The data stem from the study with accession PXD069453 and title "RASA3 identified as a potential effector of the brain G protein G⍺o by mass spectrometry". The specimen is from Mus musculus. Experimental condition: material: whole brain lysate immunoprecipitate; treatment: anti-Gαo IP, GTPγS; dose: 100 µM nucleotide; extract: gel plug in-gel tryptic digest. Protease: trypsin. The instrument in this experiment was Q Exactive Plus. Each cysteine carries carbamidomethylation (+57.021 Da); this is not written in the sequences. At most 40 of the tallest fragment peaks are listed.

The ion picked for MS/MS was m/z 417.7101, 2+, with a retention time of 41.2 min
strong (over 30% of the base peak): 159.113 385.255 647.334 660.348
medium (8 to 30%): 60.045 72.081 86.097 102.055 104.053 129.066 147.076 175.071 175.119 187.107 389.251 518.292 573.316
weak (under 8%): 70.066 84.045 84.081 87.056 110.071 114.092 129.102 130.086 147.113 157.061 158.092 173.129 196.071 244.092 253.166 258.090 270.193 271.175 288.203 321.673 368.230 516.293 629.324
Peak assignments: a1+ 60.045, imm. P 70.066, imm. L/I 86.097, imm. M 104.053, a2+ 147.076, b2-H2O+ 157.061, y1-NH3+ 158.092, b2+ 175.071, y1+ 175.119, b3-H2O+ 244.092, y2-H2O+ 270.193, y2-NH3+ 271.175, y2+ 288.203, y6-H2O++ 321.673, y3-NH3+ 368.230, y3+ 385.255, y4+ 516.293, y5+ 573.316, y6+ 660.348
Peptide call: SSSGMPIR, probability 99%
Formula: C33H59N11O12S; Backbone bonds with an ion: 6 of 7; Protein: Beta-adducin (Add2, Q9QYB8); Organism: Mus musculus; Measured neutral mass: 833.406 Da; Order not shown by the fragments: none